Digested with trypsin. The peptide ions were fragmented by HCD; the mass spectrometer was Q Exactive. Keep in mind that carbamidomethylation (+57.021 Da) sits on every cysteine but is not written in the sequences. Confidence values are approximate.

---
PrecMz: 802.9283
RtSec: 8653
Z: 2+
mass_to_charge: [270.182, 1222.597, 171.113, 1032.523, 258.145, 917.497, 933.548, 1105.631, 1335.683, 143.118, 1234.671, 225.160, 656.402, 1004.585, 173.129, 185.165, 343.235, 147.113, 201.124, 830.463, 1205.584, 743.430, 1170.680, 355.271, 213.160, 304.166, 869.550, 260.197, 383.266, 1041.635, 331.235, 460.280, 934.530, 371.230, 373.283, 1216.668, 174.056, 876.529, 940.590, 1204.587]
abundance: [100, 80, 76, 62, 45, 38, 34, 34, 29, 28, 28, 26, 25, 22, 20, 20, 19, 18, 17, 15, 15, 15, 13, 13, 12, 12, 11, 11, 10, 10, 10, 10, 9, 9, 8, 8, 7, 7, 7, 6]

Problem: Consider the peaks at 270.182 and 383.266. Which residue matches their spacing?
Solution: A residue mass of 113.084, that of leucine or isoleucine (L/I), matches the observed gap of 113.084.

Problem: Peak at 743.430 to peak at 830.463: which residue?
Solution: It works out to 87.033, which fits serine (S) (residue mass 87.032).

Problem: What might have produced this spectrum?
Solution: {"VAVIW(kyn)DSSSPVEALK": "90%"}

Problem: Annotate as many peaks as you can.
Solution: 147.113 (y1 +K); 260.197 (y2 +L); 331.235 (y3 +A); 460.280 (y4 +E); 656.402 (y6 +PV); 743.430 (y7 +S); 830.463 (y8 +S); 917.497 (y9 +S); 1032.523 (y10 +D); 1222.597 (y11 +W(kyn)); 1335.683 (y12 +I); 171.113 (b2 +VA); 270.182 (b3 +V); 383.266 (b4 +I); 1204.587 (y11-H2O); 143.118 (a2); 355.271 (a4); 185.165 (internal VI-CO); 213.160 (internal VI); 304.166 (internal IW(kyn))

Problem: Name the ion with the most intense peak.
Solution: What appears at m/z 270.182 is b3, namely the first 3 residues (VAV), charge 1+.

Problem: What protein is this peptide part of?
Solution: Anamorsin (CIAPIN1, Q5ZJA2, Gallus gallus), residues 12 to 26.

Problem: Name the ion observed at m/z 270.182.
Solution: The peak at m/z 270.182 is assigned to b3, which represents the first 3 residues (VAV), charge 1+.